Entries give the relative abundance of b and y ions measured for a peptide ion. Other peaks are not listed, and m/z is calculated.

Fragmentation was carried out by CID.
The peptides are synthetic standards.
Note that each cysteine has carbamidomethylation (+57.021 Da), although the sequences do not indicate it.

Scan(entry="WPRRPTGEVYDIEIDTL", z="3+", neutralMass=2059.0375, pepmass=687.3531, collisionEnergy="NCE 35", mz=[233.150, 284.139, 348.177, 426.235, 440.240, 461.261, 490.757, 540.291, 590.303, 596.342, 621.823, 693.394, 703.387, 735.878, 794.442, 800.399, 818.414, 851.464, 856.941, 888.960, 914.455, 937.486, 964.979, 981.478, 1079.574, 1080.546, 1209.589, 1242.638, 1266.610, 1464.710], ab=[4, 2, 3, 1, 1, 3, 3, 5, 7, 2, 34, 1, 1, 27, 2, 96, 2, 1, 100, 1, 86, 1, 38, 1, 1, 1, 1, 2, 1, 1], label=["y(2)", "b(2)", "y(3)", "b(7)++", "b(3)", "y(4)", "b(8)++", "b(9)++", "y(5)", "b(4)", "b(10)++", "b(5)", "y(6)", "b(12)++", "b(6)", "b(13)++", "y(7)", "b(7)", "b(14)++", "y(15)++", "b(15)++", "y(16)++", "b(16)++", "y(8)", "b(9)", "y(9)", "y(10)", "b(10)", "y(11)", "y(13)"])

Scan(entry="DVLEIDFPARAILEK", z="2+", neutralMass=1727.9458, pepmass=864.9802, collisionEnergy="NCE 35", mz=[276.155, 328.187, 389.239, 449.279, 457.229, 502.324, 522.814, 570.313, 573.361, 578.803, 580.327, 614.322, 636.869, 670.864, 685.340, 701.390, 727.406, 729.462, 757.932, 791.927, 800.499, 807.467, 832.409, 897.552, 929.461, 1000.499, 1044.620, 1156.600, 1159.647, 1227.637, 1272.731, 1340.721, 1401.774, 1453.805, 1514.858, 1582.848], ab=[3, 9, 12, 1, 24, 2, 16, 10, 4, 1, 2, 4, 17, 2, 12, 13, 1, 5, 30, 1, 4, 40, 6, 61, 1, 1, 100, 7, 52, 10, 23, 33, 8, 29, 2, 20], label=["y(2)", "b(3)", "y(3)", "y(8)++", "b(4)", "y(4)", "y(9)++", "b(5)", "y(5)", "b(10)++", "y(10)++", "b(11)++", "y(11)++", "b(12)++", "b(6)", "y(12)++", "b(13)++", "y(6)", "y(13)++", "b(14)++", "y(7)", "y(14)++", "b(7)", "y(8)", "b(8)", "b(9)", "y(9)", "b(10)", "y(10)", "b(11)", "y(11)", "b(12)", "y(12)", "b(13)", "y(13)", "b(14)"])

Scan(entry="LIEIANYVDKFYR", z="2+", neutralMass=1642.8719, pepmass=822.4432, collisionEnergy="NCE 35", mz=[338.182, 356.218, 469.302, 485.251, 540.339, 552.777, 580.322, 588.296, 613.346, 644.838, 654.382, 709.359, 728.373, 765.901, 827.441, 916.514, 990.504, 1031.541, 1104.547, 1159.636, 1175.584, 1288.668, 1306.704, 1417.711, 1469.767], ab=[7, 17, 5, 15, 4, 4, 1, 9, 100, 30, 4, 42, 21, 10, 6, 8, 21, 20, 44, 6, 52, 12, 4, 10, 4], label=["y(2)", "b(3)", "b(4)", "y(3)", "b(5)", "y(8)++", "b(10)++", "y(9)++", "y(4)", "y(10)++", "b(6)", "y(11)++", "y(5)", "y(12)++", "y(6)", "b(8)", "y(7)", "b(9)", "y(8)", "b(10)", "y(9)", "y(10)", "b(11)", "y(11)", "b(12)"])

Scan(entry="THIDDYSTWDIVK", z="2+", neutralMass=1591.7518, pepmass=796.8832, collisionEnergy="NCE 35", mz=[239.114, 246.181, 352.198, 359.265, 373.161, 381.213, 467.201, 467.225, 474.292, 506.261, 560.241, 582.252, 617.754, 621.288, 660.372, 674.296, 677.830, 723.830, 745.315, 746.359, 761.419, 832.347, 848.451, 933.395, 1011.515, 1119.474, 1126.542, 1234.501, 1241.568, 1347.585, 1354.652, 1446.654], ab=[21, 2, 24, 6, 1, 1, 10, 10, 9, 4, 2, 19, 3, 1, 9, 5, 1, 3, 15, 28, 11, 4, 21, 5, 33, 7, 23, 20, 70, 10, 100, 12], label=["b(2)", "y(2)", "b(3)", "y(3)", "b(6)++", "y(6)++", "b(8)++", "b(4)", "y(4)", "y(8)++", "b(9)++", "b(5)", "b(10)++", "y(10)++", "y(5)", "b(11)++", "y(11)++", "b(12)++", "b(6)", "y(12)++", "y(6)", "b(7)", "y(7)", "b(8)", "y(8)", "b(9)", "y(9)", "b(10)", "y(10)", "b(11)", "y(11)", "b(12)"])